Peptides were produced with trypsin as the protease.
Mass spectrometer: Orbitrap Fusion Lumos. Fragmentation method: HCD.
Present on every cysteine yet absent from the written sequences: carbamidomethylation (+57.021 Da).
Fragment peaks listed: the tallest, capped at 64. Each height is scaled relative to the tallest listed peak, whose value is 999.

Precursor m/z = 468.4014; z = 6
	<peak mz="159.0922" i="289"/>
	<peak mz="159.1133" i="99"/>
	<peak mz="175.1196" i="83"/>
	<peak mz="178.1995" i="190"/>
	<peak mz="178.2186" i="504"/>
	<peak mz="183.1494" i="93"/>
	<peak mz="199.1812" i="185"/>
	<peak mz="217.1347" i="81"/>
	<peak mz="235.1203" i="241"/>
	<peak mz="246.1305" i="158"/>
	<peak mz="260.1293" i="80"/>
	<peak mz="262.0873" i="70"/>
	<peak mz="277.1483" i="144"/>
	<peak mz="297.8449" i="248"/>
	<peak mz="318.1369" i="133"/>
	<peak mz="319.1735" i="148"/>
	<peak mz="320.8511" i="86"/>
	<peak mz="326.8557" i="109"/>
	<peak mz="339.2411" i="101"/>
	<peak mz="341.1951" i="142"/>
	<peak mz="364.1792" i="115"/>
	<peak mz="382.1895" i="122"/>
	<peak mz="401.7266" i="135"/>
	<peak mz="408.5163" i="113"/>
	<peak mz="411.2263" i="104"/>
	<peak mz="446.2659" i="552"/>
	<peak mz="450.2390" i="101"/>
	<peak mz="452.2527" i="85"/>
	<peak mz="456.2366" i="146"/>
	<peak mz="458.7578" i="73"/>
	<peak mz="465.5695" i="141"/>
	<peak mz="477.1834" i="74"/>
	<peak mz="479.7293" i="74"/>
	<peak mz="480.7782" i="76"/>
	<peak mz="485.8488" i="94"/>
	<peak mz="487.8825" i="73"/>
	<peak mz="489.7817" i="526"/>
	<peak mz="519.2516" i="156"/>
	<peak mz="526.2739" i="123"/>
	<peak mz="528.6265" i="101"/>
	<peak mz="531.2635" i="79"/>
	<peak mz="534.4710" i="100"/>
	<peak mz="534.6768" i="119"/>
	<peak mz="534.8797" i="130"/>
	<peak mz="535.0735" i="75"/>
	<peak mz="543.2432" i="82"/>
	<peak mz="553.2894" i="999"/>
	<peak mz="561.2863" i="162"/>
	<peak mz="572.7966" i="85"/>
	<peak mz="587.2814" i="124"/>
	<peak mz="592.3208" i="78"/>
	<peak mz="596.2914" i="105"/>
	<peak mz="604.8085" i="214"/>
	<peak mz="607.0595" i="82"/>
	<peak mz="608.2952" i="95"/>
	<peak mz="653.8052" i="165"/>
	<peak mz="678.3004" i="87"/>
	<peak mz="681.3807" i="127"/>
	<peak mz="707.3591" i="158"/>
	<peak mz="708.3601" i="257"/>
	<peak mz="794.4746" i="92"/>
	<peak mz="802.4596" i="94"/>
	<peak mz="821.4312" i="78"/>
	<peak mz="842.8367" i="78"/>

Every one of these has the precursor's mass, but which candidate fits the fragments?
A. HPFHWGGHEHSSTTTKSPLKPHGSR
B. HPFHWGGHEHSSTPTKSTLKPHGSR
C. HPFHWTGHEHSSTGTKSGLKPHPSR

Answer: A
Matches among the b and y ions: 18 for A, 14 for B and 9 for C.

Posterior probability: 0.99
Explained peaks:
- 553.2894: y(5)
- 446.2659: y(8)++
- 489.7817: y(9)++
- 159.0922: imm(W)
- 297.8449: y(8)+++
- 235.1203: b(2)
- 519.2516: b(4)
- 319.1735: y(3)
- 456.2366: y(4)
- 277.1483: y(5)++
- 341.1951: y(6)++
- 465.5695: prec-NH3^6
- 681.3807: y(6)
- 382.1895: b(3)
- 364.1792: b(3)-H2O
- 326.8557: y(9)+++
- 528.6265: y(15)+++
- 339.2411: internal-PLK
- 794.4746: y(7)
- 175.1196: y(1)
- 543.2432: b(9)++
- 260.1293: b(4)++
- 480.7782: y(9)-H2O++